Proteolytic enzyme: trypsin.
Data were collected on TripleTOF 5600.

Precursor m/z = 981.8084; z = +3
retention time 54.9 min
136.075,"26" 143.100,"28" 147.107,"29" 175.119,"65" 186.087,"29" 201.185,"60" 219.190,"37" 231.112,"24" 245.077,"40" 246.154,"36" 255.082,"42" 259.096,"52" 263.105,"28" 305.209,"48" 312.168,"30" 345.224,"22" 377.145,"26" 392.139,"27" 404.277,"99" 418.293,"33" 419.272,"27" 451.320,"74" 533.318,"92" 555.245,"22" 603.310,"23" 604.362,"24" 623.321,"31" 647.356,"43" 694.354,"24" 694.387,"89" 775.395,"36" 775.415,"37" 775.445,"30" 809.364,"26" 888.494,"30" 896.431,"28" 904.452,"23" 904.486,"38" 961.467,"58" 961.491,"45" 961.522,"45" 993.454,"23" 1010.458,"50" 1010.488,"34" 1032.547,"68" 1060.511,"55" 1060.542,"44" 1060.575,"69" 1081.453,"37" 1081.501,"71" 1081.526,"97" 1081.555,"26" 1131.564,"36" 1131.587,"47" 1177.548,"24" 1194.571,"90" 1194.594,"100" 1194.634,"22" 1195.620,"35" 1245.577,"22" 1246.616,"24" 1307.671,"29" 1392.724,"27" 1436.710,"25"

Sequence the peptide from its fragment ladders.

Converting the precursor at m/z 981.8084 (3+) to neutral mass gives 2942.403 Da.

y series (read from the C-terminus; start 19.018, water plus a proton):
y1 175.119: +156.101 = R
y2 246.154: +71.035 = A
y3 345.224: +99.070 = V
y5 623.321: +278.097 = a gap that could be D + Y, or F + M
y6 694.354: +71.033 = A
y8 896.431: +202.077 = a gap that could be A + M, or D + S, or T + T
y9 1010.458: +114.027 = N
y10 1081.501: +71.043 = A
y11 1194.594: +113.093 = L/I
y12 1307.671: +113.077 = L/I
y13 1436.710: +129.039 = E
Intact peptide (MH+) less the final y ion: 1506.70 = an open gap

In the b series, reading runs from the N-terminus and begins at a proton (1.007):
b1 404.277: +403.270 = V with the terminal +304.21
b2 533.318: +129.041 = E
b3 647.356: +114.038 = N
b4 775.415: +128.059 = Q
b5 904.452: +129.037 = E
b6 961.491: +57.039 = G
b7 1060.542: +99.051 = V
b8 1131.587: +71.045 = A

Joining the ladders at b 1131.587 and y 1436.710: 376.12 = an open gap

Combined: (+304.21)-VENQEGVA[376.12 Da]ELLAN[202.077 Da]A[278.097 Da]VAR. These steps give only the mass of each gap. L = Leu or Ile.

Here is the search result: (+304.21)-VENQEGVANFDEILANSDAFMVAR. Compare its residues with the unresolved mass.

- NFD: calculated 376.138, observed 376.12
- SD: calculated 202.059, observed 202.077
- FM: calculated 278.109, observed 278.097
Whole peptide: calculated 2942.439 Da, measured 2942.403.

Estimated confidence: secure, 99%
Fragment matches:
- 175.119: y1
- 246.154: y2
- 305.209: tag ion
- 312.168: y5^2+
- 345.224: y3
- 377.145: internal NFD
- 392.139: internal FDE
- 404.277: b1
- 533.318: b2
- 623.321: y5
- 647.356: b3
- 694.354: y6
- 775.415: b4
- 896.431: y8
- 904.452: b5
- 961.491: b6
- 993.454: y9-17
- 1010.458: y9
- 1060.542: b7
- 1081.501: y10
- 1131.587: b8
- 1177.548: y11-17
- 1194.594: y11
- 1307.671: y12
- 1392.724: b10
- 1436.710: y13